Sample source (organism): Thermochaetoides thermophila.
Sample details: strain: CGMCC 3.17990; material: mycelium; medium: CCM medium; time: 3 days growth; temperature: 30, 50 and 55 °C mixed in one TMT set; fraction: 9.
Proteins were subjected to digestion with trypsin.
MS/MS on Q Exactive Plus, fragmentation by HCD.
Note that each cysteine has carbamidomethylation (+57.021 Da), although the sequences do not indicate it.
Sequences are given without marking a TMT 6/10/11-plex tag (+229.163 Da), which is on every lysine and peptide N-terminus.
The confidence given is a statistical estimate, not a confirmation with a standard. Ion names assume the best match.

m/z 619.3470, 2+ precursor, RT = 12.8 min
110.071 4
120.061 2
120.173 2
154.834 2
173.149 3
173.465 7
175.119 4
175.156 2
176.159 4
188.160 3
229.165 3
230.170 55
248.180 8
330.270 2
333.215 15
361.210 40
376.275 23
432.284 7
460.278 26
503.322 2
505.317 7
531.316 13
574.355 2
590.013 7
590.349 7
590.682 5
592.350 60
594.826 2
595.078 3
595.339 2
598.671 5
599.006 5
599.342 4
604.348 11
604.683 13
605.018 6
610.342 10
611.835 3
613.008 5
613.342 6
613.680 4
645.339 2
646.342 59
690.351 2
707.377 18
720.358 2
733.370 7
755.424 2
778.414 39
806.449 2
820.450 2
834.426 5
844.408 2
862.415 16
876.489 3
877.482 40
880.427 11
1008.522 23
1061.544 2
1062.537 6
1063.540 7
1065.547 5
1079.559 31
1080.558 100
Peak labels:
y1 +K	376.275
y2 +E	505.317
y3 +S	592.350
y4 +D	707.377
y5 +A	778.414
y6 +V	877.482
b1 +M	361.210
b2 +V	460.278
b3 +A	531.316
b4 +D	646.342
b5 +S	733.370
b6 +E	862.415
y4-NH3	690.351
b6-H2O	844.408
a1	333.215
a2	432.284
a3	503.322
a6	834.426
precursor-H2O^2	610.342
whole tag	230.170
Candidates, best first:
#1 MVADSEK (0.99)
Elemental formula: C47[13C]8H94N10[15N]2O17S | Intensity explained: 57% | Cleavages seen: 6 of 6 | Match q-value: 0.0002 | From protein: Iron-sulfur cluster biogenesis chaperone, mitochondrial (CTHT_0033740, G0S5V3) | Location: 549-555